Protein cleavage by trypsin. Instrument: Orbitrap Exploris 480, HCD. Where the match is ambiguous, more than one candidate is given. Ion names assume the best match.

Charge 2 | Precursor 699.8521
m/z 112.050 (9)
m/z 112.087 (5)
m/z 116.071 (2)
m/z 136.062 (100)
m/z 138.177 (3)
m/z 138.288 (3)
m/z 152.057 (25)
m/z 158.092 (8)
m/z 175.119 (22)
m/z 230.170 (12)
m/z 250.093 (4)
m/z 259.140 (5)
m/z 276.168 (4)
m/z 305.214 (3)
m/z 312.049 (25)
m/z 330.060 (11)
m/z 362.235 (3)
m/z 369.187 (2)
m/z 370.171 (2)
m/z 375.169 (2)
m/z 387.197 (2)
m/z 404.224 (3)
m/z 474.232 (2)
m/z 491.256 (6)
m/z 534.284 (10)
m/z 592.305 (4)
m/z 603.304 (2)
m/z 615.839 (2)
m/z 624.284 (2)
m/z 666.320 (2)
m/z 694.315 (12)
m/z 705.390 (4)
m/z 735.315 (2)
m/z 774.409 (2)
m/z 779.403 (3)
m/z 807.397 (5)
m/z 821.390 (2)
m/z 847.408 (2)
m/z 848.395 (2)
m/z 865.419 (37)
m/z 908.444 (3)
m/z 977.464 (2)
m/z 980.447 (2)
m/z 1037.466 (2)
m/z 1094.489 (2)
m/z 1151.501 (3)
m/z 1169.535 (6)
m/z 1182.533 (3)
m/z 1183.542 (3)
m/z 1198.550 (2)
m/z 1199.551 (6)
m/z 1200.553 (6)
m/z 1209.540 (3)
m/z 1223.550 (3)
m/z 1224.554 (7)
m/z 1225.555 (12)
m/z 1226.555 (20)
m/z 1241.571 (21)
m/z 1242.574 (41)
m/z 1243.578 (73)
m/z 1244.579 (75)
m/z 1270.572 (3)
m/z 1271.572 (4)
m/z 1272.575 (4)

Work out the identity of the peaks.
175.119: y(1)+
276.168: y(2)+
404.224: y(3)+
491.256: y(4)+
592.305: y(5)+
705.390: y(6)+
865.419: y(7)+
980.447: y(8)+
1037.466: y(9)+
362.235: b(1)+
534.284: b(3)+
694.315: b(4)+
807.397: b(5)+
908.444: b(6)+
158.092: y(1)-NH3+
259.140: y(2)-NH3+
387.197: y(3)-NH3+
474.232: y(4)-NH3+
847.408: y(7)-H2O+
848.395: y(7)-NH3+
977.464: b(7)-H2O+
666.320: a(4)+
779.403: a(5)+
375.169: int(C[+57.0215]LT)
112.087: Imm-R-NH3
305.214: cleaved tag

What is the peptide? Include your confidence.
[+304.2071]-GGDC[+57.0215]LTSQTR (secure)

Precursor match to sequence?
By calculation the m/z is 699.8520, which means an error of +0.2 ppm.

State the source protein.
DnaJ homolog subfamily C member 10 (DNAJC10, Q8IXB1), residues 267 to 276.

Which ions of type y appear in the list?
y1, y2, y3, y4, y5, y6, y7, y8 and y9.

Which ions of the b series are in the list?
b1, b3, b4, b5 and b6.